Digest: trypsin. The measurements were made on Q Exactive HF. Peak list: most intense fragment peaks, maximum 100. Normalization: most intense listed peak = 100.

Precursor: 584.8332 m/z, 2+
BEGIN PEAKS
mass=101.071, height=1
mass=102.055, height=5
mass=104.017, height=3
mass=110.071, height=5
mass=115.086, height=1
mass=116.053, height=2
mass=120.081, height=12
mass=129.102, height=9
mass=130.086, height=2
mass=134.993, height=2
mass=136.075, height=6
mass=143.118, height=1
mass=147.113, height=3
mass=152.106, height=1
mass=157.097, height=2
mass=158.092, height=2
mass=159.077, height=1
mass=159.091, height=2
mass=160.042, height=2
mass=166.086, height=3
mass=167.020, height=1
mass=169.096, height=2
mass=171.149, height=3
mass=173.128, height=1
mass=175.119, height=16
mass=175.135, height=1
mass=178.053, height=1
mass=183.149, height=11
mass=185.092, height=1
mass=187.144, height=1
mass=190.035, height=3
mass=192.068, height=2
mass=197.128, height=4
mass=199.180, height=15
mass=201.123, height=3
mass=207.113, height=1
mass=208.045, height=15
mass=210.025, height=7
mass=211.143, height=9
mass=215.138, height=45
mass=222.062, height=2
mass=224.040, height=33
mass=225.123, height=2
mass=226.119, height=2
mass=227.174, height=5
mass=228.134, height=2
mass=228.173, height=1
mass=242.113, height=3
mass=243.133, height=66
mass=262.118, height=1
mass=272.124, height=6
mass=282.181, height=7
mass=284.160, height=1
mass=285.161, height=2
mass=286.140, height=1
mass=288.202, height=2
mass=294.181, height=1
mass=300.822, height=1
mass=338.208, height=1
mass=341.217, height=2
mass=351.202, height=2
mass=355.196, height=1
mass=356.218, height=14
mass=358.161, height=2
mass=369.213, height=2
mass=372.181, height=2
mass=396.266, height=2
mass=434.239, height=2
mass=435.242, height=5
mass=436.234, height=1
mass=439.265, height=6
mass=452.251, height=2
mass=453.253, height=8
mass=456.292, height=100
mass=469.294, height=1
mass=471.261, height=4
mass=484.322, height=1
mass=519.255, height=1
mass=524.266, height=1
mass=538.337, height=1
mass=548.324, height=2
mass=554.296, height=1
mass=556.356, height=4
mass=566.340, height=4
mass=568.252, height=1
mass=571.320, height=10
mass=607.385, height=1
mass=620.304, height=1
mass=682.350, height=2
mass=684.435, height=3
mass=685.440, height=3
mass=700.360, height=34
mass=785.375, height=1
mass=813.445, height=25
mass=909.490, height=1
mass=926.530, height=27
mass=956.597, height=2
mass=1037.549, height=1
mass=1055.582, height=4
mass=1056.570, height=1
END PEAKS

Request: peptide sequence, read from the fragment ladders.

Precursor m/z 584.8332, charge 2+, neutral mass 1167.652 Da.

y series | from C-terminus | start H2O + H+ (19.018):
y1 175.119: +156.101 = R
y2 288.202: +113.083 = L/I
y4 456.292: +168.090 = possibly A + P
y5 571.320: +115.028 = D
y6 700.360: +129.040 = E
y7 813.445: +113.085 = L/I
y8 926.530: +113.085 = L/I
Interval from the last y ion to the full peptide (MH+): 242.13 = possibly E + L/I, or K + N

The b ions, taken from the N-terminus, build up from a proton (1.007):
b2 243.133: +242.126 = possibly E + L/I, or K + N
b3 356.218: +113.085 = L/I

What the steps support is <gap 242.126>LLED<gap 168.090>LR; they leave the rest open. Each L may be isoleucine.

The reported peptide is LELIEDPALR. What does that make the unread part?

LE weighs 242.127, for the gap of 242.126.
PA weighs 168.090, for the gap of 168.090.
Whole peptide: calculated 1167.650 Da, measured 1167.652.

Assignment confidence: 99%
Interpreted peaks: 175.12 = y1 | 288.20 = y2 | 456.29 = y4 | 571.32 = y5 | 700.36 = y6 | 813.45 = y7 | 926.53 = y8 | 243.13 = b2 | 356.22 = b3 | 158.09 = y1-NH3 | 439.27 = y4-NH3 | 554.30 = y5-NH3 | 682.35 = y6-H2O | 225.12 = b2-H2O | 338.21 = b3-H2O | 215.14 = a2 | 169.10 = int PA | 199.18 = int LI-CO | 227.17 = int LI | 282.18 = int PAL | 358.16 = int IED | 102.06 = immonium E